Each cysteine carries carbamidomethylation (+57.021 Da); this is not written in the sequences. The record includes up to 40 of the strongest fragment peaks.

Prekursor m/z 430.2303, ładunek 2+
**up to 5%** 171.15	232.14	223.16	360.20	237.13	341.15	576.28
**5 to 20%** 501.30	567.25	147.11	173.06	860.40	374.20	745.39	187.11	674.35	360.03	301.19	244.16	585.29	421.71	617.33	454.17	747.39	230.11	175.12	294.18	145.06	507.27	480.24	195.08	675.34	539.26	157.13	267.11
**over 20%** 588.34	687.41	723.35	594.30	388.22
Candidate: GDVSISGPK
ID confidence: confident, 99%
Monoisotopic mass: 858.4447 Da
Bonds covered: 7 of 8
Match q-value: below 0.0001
Protein: AHNAK nucleoprotein (AHNAK, A0A3Q1NE82)
Ions assigned: 145.06 = a2; 147.11 = y1; 173.06 = b2; 187.11 = int. VS; 244.16 = y2; 301.19 = y3; 341.15 = b4-H2O; 388.22 = y4; 501.30 = y5; 588.34 = y6; 687.41 = y7
Probable co-eluting peptide: TQVVHESFQGR, charge 3, m/z 429.89; its peaks: 175.12 = y1; 230.11 = b2; 232.14 = y2; 360.20 = y3; 507.27 = y4; 594.30 = y5; 860.40 = y7

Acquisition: The analysed material came from Bos taurus. Peptides were generated by digestion with trypsin. These are HCD spectra acquired on Q Exactive HF.